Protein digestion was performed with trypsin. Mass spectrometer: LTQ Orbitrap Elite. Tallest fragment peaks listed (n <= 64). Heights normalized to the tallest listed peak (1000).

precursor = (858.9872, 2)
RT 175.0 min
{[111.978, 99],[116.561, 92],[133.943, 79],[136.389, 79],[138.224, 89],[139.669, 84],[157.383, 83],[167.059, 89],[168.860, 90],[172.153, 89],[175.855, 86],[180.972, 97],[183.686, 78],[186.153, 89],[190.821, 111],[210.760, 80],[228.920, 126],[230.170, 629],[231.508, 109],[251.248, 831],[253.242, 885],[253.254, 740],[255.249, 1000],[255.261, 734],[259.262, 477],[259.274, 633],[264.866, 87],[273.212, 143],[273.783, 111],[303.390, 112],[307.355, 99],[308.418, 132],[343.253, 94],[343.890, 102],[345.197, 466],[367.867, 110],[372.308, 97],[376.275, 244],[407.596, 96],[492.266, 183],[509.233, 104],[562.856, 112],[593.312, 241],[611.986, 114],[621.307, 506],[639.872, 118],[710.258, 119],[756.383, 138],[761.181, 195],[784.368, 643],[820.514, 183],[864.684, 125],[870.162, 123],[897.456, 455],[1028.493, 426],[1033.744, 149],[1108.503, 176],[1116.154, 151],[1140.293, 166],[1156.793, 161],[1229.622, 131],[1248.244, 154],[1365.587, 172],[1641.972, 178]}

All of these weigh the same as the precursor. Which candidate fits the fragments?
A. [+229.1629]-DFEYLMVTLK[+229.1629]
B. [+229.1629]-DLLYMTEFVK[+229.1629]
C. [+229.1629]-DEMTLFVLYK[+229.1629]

A: [+229.1629]-DFEYLMVTLK[+229.1629].

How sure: very strong, 99%
Fragment assignments: y1 +K[+229.1629] = 376.275; y5 = 820.514; b1 +[+229.1629]-D = 345.197; b2 +F = 492.266; b3 +E = 621.307; b4 +Y = 784.368; b5 +L = 897.456; b6 +M = 1028.493; a3 = 593.312; whole tag = 230.170